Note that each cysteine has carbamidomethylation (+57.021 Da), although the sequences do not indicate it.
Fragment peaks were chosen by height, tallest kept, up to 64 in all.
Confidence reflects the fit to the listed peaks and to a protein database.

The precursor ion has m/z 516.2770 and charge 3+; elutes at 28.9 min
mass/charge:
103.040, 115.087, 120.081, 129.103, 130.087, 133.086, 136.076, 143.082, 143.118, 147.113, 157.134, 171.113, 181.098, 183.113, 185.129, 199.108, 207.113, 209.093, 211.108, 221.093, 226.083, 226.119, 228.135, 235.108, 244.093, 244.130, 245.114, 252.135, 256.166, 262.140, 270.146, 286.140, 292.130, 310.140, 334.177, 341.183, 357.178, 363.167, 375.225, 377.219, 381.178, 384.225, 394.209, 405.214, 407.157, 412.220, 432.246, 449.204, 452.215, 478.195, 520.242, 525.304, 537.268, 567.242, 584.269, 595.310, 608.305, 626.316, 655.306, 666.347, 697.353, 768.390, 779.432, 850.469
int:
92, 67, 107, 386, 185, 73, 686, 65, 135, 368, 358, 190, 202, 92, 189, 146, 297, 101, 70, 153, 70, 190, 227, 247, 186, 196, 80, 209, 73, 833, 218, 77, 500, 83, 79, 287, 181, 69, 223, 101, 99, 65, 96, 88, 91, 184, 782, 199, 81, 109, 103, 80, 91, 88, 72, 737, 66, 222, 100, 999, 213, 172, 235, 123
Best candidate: INEPTAAALAYGLDK
Posterior probability: 0.50
Other possibilities: INEPTAAAIAYGLDK [0.50]
Mass alone cannot separate the I and L versions.
What each peak is, assuming the first:
* 115.09 = int(AA-CO)
* 129.10 = y1-H2O
* 130.09 = y1-NH3
* 136.08 = Y immonium
* 143.08 = int(AA)
* 143.12 = int(GL-CO)
* 147.11 = y1
* 157.13 = int(AL-CO)
* 171.11 = int(GL)
* 181.10 = int(PT-H2O)
* 185.13 = int(AL)
* 199.11 = int(PT)
* 207.11 = int(AY-CO)
* 211.11 = b2-NH3
* 221.09 = int(YG)
* 226.08 = int(NE-H2O)
* 228.14 = b2
* 235.11 = int(AY)
* 244.09 = int(NE)
* 244.13 = y2-H2O
* 245.11 = y2-NH3
* 252.14 = int(PTA-H2O)
* 256.17 = int(AAL)
* 262.14 = y2
* 270.15 = int(PTA)
* 286.14 = int(GLD)
* 292.13 = int(AYG)
* 334.18 = int(YGL)
* 341.18 = int(PTAA)
* 357.18 = b3
* 375.23 = y3
* 405.21 = int(LAYG)
* 412.22 = int(PTAAA)
* 432.25 = y4
* 449.20 = int(YGLD)
* 525.30 = int(PTAAAL)
* 537.27 = b5-H2O
* 595.31 = y5
* 608.31 = b6-H2O
* 626.32 = b6
* 666.35 = y6
* 697.35 = b7
* 768.39 = b8
* 779.43 = y7
* 850.47 = y8

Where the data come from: The sample is from Homo sapiens. Fragmentation was done with HCD.